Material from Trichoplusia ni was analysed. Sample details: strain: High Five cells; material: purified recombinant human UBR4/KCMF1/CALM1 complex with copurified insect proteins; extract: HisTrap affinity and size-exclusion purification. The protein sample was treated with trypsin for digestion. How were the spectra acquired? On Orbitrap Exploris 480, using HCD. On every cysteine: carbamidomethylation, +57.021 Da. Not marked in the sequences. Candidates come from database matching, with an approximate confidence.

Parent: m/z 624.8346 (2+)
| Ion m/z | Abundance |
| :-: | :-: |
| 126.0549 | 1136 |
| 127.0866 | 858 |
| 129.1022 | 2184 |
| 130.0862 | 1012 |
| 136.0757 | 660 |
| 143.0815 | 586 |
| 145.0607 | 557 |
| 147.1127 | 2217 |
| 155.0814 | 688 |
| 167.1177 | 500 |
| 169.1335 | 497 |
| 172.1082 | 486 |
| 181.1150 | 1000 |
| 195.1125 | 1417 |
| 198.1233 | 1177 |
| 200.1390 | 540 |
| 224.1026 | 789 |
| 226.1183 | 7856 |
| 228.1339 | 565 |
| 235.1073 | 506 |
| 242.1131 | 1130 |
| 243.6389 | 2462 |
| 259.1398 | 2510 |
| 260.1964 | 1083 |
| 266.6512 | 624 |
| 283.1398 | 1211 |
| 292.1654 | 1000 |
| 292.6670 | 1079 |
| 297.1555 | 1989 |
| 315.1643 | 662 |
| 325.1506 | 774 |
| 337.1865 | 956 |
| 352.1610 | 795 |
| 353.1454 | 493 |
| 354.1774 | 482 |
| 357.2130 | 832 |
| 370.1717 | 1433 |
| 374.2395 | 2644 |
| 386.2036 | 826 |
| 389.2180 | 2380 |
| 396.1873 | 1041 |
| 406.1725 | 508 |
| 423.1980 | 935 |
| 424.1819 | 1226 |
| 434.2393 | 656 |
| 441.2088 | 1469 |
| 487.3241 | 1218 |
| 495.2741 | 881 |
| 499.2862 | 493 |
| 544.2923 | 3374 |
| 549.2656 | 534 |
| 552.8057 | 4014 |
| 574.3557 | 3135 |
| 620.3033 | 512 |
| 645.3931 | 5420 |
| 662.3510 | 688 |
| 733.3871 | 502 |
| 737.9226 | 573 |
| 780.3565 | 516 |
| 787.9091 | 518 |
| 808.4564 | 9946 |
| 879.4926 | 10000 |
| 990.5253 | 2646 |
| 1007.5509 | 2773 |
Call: SGPQAYASLNIK
Estimated confidence: confident, 99%
Runners-up: n/a
Modified residues: none
Formula: C55H89N15O18
Mass error: +2.9 ppm
Protein: Pre-mRNA 3'-end-processing factor FIP1 (LOC113492887, A0A7E5VDM3)
Taxon: Trichoplusia ni
Neutral mass: 1247.655 Da
Stretches of unproven order: S1-G2
What each peak is:
879.4926 y8
808.4564 y7
226.1183 internal-PQ
645.3931 y6
552.8057 y10++
544.2923 y10-NH3++
574.3557 y5
1007.5509 y9
990.5253 y9-NH3
374.2395 y3
147.1127 y1
129.1022 y1-H2O
297.1555 internal-PQA
441.2088 b5
370.1717 b4
424.1819 b5-NH3
487.3241 y4
283.1398 internal-GPQ
198.1233 internal-PQ-CO
242.1131 b3
260.1964 y2
130.0862 y1-NH3
423.1980 b5-H2O
495.2741 y9-H2O++
127.0866 internal-GP-CO
357.2130 y3-NH3
386.2036 internal-ASLN
352.1610 b4-H2O
224.1026 b3-H2O
155.0814 internal-GP
315.1643 internal-SLN
136.0757 Imm-Y
228.1339 internal-LN
145.0607 b2
200.1390 internal-LN-CO
235.1073 internal-AY
353.1454 b4-NH3
354.1774 internal-GPQA